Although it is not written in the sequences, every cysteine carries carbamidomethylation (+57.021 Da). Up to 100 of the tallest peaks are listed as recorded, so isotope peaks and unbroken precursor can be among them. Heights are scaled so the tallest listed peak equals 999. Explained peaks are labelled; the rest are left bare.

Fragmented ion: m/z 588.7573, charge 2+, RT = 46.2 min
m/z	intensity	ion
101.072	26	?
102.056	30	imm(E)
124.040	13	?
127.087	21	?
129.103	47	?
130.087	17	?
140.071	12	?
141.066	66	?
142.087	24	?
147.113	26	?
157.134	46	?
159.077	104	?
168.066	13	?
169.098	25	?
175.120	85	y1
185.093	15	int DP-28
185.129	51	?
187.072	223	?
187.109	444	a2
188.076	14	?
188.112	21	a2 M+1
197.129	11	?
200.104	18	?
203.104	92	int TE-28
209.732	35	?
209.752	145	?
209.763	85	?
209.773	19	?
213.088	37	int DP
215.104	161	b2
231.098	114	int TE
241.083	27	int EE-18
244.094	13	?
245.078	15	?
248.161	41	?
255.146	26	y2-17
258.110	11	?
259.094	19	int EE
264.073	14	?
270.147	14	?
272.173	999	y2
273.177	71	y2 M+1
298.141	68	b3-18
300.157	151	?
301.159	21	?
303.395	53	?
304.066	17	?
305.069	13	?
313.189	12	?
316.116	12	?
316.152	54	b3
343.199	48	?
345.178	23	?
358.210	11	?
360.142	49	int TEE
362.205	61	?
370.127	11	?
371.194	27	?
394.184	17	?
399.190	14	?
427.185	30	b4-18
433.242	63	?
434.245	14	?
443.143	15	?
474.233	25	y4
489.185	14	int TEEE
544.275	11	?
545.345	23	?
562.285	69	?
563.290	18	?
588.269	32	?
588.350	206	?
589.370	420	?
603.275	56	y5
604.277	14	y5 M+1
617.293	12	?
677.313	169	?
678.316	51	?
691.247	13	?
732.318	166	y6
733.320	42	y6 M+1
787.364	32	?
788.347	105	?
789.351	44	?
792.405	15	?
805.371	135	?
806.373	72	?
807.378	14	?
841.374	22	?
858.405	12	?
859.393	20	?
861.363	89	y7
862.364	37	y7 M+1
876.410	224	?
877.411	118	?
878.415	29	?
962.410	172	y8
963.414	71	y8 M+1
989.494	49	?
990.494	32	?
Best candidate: DVTEEESDPR (very strong)
Modifications: none | Molecular formula: C46H73N13O23 | Calculated mass: 1175.4942 Da | Intensity explained: 45% | Bonds covered: 7 of 9 | Measured neutral mass: 1175.500 Da | Cleavage: one end was not made by the enzyme

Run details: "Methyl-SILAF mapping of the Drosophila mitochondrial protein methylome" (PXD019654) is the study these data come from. Sampled organism(s): Drosophila melanogaster. Proteolytic enzyme: trypsin. These are HCD spectra.